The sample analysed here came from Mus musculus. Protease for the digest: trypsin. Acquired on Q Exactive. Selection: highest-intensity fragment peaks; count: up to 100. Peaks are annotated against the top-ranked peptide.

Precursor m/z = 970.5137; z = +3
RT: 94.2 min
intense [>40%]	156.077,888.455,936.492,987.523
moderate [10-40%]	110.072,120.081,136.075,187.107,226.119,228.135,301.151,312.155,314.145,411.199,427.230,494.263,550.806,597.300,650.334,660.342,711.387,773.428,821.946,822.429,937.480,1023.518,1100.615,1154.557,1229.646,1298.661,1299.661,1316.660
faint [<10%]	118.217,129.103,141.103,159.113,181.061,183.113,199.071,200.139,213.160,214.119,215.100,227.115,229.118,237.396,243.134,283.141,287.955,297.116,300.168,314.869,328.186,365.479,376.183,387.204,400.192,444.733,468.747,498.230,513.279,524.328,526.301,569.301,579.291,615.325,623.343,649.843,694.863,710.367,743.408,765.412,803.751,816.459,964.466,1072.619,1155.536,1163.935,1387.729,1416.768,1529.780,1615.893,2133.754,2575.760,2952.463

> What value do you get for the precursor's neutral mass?
2908.519 Da; that is (m/z − 1.00728) times 3.

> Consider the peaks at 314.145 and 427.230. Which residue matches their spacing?
Measured gap 113.085 versus residue mass 113.084: a match to leucine or isoleucine (L/I).

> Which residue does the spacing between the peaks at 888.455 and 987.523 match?
The step is 99.068; valine (V) has residue mass 99.068 and matches it.

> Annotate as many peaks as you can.
- 888.455: b7
- 987.523: b8
- 156.077: y1
- 936.492: y9
- 1100.615: b9
- 1229.646: b10
- 314.145: y3
- 1023.518: y10
- 494.263: b8²⁺
- 120.081: Imm-F
- 1299.661: b11-NH3
- 660.342: b5
- 411.199: int(PQGQ)
- 1298.661: b11-H2O
- 550.806: b9²⁺
- 773.428: b6
- 226.119: int(PQ)
- 1316.660: b11
- 711.387: y7
- 228.135: int(NL)
- 427.230: y4
- 110.072: Imm-H
- 650.334: b11-NH3²⁺
- 1154.557: y11
- 187.107: int(SV)
- 821.946: b14²⁺
- 301.151: int(SVN)
- 1529.780: b13
- 200.139: int(NL-CO)
- 229.118: int(LD)
- 1072.619: a9
- 649.843: b11-H2O²⁺
- 243.134: int(EL)
- 513.279: b4
- 400.192: b3
- 213.160: int(VL)
- 468.747: y9²⁺
- 765.412: b13²⁺
- 159.113: int(SV-CO)
- 227.115: y2
- 214.119: y4²⁺
- 526.301: y5
- 615.325: b10²⁺
- 328.186: int(LDV)
- 444.733: b7²⁺
- 376.183: int(FLD)
- 283.141: int(PQG)

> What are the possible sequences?
RNELFLDVLESVNLLMSPQGQVLSAH (0.99)

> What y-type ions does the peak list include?
y1, y2, y3, y4, y5, y7, y9, y10 and y11.

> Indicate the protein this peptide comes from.
AP-2 complex subunit mu (Ap2m1, P84091), residues 170 to 195.

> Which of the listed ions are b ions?
b3, b4, b5, b6, b7, b8, b9, b10, b11, b13 and b14.

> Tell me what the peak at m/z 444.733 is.
The peak at m/z 444.733 is b7²⁺: the first 7 residues (RNELFLD), charge 2+.